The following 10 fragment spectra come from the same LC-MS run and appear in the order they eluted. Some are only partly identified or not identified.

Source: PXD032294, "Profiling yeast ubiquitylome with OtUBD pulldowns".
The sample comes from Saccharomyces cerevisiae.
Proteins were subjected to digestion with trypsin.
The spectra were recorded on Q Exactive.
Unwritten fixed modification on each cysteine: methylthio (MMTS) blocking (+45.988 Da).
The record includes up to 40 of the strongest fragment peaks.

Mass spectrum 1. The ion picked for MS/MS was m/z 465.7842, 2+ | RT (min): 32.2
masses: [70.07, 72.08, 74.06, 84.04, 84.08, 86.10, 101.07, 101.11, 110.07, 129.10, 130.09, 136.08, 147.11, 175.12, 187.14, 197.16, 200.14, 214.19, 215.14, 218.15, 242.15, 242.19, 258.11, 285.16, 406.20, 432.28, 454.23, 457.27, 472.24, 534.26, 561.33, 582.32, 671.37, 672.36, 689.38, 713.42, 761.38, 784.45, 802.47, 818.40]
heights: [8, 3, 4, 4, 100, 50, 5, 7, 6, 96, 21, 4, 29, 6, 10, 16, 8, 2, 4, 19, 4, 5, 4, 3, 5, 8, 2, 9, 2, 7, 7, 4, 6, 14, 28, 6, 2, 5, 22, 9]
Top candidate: KIQETLAK
Confidence: confident, 99%
Runners-up: -
Modifications: none
Measured neutral mass: 929.554 Da
Marked peaks:
74.06	imm(T)
84.04	imm(E-H2O)
84.08	imm(K-NH3)
86.10	imm(L/I)
101.07	imm(Q)
101.11	a1
129.10	y1-H2O
130.09	y1-NH3
147.11	y1
187.14	int(TL-CO)
200.14	y2-H2O
214.19	a2
215.14	int(TL)
218.15	y2
242.15	int(IQ)
242.19	b2
258.11	int(QE)
432.28	y4
457.27	p-NH3 2+
472.24	int(IQET)
561.33	y5
582.32	b5-H2O
671.37	y6-H2O
672.36	y6-NH3
689.38	y6
713.42	b6
784.45	b7
802.47	y7
Likely also present: IGNLQSGSR (2+), giving y1 175.12, b3 285.16, y4 406.20, y5 534.26, y8 818.40

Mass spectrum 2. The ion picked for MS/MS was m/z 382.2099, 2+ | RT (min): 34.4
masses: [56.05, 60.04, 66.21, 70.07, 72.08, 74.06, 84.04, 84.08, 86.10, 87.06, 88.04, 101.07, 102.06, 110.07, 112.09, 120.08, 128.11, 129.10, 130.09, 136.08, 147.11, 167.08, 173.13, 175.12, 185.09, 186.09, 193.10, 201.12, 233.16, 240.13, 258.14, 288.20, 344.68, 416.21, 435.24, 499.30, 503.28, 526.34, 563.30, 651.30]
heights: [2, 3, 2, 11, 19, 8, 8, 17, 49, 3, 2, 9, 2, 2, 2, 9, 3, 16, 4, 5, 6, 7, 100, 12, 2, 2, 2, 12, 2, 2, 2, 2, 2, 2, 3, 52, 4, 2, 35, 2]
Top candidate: TVGALM[+15.9949]R
Confidence: confident, 98%
Runners-up: -
Modifications: oxidation on M6
Measured neutral mass: 762.405 Da
Marked peaks:
72.08	imm(V)
74.06	a1
86.10	imm(L/I)
112.09	imm(R-NH3)
173.13	a2
175.12	y1
201.12	b2
240.13	b3-H2O
258.14	b3
435.24	y3
499.30	y5-CH4SO
563.30	y5

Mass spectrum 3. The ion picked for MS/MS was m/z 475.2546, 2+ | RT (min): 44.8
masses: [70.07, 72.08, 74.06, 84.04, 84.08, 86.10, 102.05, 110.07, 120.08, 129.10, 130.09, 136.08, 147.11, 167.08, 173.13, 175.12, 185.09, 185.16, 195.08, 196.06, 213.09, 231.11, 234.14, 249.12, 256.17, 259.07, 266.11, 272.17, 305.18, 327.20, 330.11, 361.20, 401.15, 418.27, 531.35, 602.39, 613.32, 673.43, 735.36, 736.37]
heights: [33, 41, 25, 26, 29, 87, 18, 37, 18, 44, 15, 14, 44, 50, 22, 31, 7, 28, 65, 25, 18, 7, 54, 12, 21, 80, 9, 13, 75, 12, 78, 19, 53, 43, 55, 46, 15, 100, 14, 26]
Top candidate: EM[+15.9949]AALIASK
Confidence: confident, 99%
Runners-up: -
Modifications: oxidation on M2
Measured neutral mass: 948.495 Da
Marked peaks:
84.04	imm(E-H2O)
84.08	imm(K-NH3)
86.10	imm(L/I)
102.05	a1
129.10	y1-H2O
130.09	y1-NH3
147.11	y1
213.09	b2-CH4SO
234.14	y2
256.17	int(AAL)
259.07	b2-H2O
305.18	y3
330.11	b3-H2O
401.15	b4-H2O
418.27	y4
531.35	y5
602.39	y6
673.43	y7

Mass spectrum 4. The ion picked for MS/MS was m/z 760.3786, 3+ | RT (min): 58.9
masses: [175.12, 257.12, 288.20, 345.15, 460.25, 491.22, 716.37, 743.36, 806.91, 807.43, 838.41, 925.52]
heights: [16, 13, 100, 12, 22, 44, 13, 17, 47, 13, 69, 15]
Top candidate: FSQQIPSQQYM[+15.9949]HTVKPTSR
Confidence: probable, 90%
Runners-up: -
Modifications: oxidation on M11
Measured neutral mass: 2278.114 Da
Marked peaks:
175.12	y1
257.12	int(QQ)
345.15	b3-H2O
460.25	y4
491.22	b4
838.41	y14 2+
925.52	y8

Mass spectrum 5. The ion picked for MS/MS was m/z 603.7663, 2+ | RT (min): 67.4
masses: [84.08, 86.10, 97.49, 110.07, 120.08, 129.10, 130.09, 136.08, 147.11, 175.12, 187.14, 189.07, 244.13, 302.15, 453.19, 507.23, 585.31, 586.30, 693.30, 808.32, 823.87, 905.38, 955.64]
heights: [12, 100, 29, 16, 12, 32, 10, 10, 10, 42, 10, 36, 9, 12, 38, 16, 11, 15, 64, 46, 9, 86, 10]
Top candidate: MGLPDGESNMR
Confidence: confident, 99%
Runners-up: -
Modifications: none
Measured neutral mass: 1205.518 Da
Marked peaks:
86.10	imm(L/I)
175.12	y1
189.07	b2
302.15	b3
453.19	y8 2+
507.23	y4
693.30	y6
808.32	y7
905.38	y8

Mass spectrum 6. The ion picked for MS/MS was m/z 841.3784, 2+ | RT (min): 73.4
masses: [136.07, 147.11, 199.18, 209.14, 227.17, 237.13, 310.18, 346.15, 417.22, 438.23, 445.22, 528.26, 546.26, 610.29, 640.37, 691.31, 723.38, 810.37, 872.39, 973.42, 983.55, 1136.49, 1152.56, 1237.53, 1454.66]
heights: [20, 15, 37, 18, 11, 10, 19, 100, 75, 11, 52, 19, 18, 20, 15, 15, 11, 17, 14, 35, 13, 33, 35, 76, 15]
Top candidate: [-17.0265]-QPHVTYYNEEQYK
Confidence: confident, 99%
Runners-up: -
Modifications: cyclisation to pyroglutamate on the N-terminus
Measured neutral mass: 1680.742 Da
Marked peaks:
136.07	imm(Y)
147.11	y1
209.14	int(HV-CO)
237.13	int(HV)
310.18	y2
346.15	b3
417.22	a4
438.23	y3
445.22	b4
528.26	b5-H2O
546.26	b5
691.31	b6-H2O
810.37	y6
872.39	b7
973.42	y7
1136.49	y8
1237.53	y9

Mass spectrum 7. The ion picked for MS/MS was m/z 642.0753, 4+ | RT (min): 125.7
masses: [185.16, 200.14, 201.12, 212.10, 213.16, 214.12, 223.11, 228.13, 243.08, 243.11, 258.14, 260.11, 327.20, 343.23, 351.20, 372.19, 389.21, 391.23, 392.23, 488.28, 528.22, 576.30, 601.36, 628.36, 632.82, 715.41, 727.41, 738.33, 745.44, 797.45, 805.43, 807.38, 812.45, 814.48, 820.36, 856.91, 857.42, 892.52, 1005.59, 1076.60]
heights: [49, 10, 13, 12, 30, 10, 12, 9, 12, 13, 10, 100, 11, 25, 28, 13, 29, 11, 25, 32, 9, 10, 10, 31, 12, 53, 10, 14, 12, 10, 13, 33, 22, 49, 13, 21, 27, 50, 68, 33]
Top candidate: HFDQQKELYGDNYLVNLVNQK
Confidence: probable, 90%
Runners-up: -
Modifications: none
Measured neutral mass: 2564.272 Da
Marked peaks:
258.14	y2-NH3
327.20	int(LVN)
372.19	y3-NH3
389.21	y3
488.28	y4
528.22	b4
601.36	y5
715.41	y6
738.33	b12 2+
797.45	y7-NH3
814.48	y7

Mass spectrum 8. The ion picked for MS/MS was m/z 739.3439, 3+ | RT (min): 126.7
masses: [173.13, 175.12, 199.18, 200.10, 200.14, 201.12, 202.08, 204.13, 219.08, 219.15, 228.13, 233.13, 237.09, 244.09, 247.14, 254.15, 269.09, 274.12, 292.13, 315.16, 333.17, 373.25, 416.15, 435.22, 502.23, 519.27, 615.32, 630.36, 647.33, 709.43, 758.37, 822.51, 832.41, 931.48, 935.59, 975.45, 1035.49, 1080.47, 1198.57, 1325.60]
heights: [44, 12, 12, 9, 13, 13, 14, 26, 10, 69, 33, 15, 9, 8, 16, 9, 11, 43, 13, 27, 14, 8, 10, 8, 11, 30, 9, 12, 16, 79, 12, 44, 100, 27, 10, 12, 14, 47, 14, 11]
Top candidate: GSFINIAQM[+15.9949]SACVGQQSVEGK
Confidence: probable, 90%
Runners-up: -
Modifications: oxidation on M9
Measured neutral mass: 2215.010 Da
Marked peaks:
200.10	int(AQ)
200.14	int(IN-CO)
204.13	y2
228.13	int(IN)
274.12	b3-H2O
292.13	b3
315.16	y3-H2O
333.17	y3
502.23	b5-NH3
519.27	y5
615.32	b6-NH3
647.33	y6
758.37	y7-NH3
832.41	y8
931.48	y9
1080.47	y10

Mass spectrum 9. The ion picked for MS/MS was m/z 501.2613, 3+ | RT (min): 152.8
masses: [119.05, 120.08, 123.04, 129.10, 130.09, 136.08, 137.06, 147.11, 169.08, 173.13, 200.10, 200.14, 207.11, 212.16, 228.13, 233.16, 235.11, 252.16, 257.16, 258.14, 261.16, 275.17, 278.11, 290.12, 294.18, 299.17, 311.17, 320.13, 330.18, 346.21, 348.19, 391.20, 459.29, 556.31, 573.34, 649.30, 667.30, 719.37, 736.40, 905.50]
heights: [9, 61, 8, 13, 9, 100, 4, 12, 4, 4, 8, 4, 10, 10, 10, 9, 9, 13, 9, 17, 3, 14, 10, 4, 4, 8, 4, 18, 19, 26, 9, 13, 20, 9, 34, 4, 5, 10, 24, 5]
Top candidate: FSIFGDVYNLAQK
Confidence: confident, 99%
Runners-up: -
Modifications: none
Measured neutral mass: 1500.762 Da
Marked peaks:
120.08	imm(F)
129.10	y1-H2O
130.09	y1-NH3
136.08	imm(Y)
147.11	y1
200.10	int(AQ)
200.14	int(NL-CO)
207.11	a2
228.13	int(NL)
233.16	int(IF-CO)
235.11	b2
257.16	y2-H2O
258.14	y2-NH3
261.16	int(IF)
275.17	y2
278.11	int(YN)
299.17	int(NLA)
320.13	int(FGD)
330.18	b3-H2O
346.21	y3
348.19	b3
391.20	int(YNL)
459.29	y4
556.31	y5-NH3
573.34	y5
649.30	b6-H2O
667.30	b6
719.37	y6-NH3
736.40	y6

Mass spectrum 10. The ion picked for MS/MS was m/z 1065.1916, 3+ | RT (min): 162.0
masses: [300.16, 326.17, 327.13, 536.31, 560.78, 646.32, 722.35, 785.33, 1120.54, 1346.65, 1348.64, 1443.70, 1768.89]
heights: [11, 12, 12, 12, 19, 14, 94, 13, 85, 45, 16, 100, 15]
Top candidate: ENTEESIIADLPLPDLPPEPPTELSDSFK
Confidence: possible, 60%
Runners-up: -
Measured neutral mass: 3192.553 Da
Marked peaks:
300.16	int(IAD)
326.17	int(DLP)
327.13	b3-H2O
536.31	int(PLPDL)
560.78	y10 2+
722.35	y13 2+
785.33	b7-H2O
1120.54	y10
1346.65	y12
1443.70	y13